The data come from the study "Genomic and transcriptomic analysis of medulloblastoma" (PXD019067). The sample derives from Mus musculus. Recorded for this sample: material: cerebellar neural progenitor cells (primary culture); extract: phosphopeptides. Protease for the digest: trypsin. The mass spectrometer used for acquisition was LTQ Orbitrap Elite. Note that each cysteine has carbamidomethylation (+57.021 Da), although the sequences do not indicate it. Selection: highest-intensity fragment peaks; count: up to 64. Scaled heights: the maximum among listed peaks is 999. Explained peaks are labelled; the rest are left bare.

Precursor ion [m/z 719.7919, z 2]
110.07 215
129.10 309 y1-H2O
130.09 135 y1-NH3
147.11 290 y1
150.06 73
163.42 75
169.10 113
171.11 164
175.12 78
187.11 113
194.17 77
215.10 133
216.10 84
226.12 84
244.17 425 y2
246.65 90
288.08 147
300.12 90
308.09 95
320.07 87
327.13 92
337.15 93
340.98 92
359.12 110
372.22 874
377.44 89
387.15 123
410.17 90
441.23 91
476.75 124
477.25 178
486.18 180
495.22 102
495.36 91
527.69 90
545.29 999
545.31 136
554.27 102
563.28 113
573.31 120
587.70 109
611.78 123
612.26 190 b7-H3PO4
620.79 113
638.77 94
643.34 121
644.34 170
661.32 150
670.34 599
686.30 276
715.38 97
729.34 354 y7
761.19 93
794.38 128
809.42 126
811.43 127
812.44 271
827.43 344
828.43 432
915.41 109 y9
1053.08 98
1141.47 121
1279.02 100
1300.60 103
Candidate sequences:
1. GAVS(ph)EGEPDTGDPK: highly likely, 90%
Mods: phosphorylation on S4
Chemical formula: C55H88N15O28P
Precursor mass error: +2.2 ppm
Neutral mass: 1437.569 Da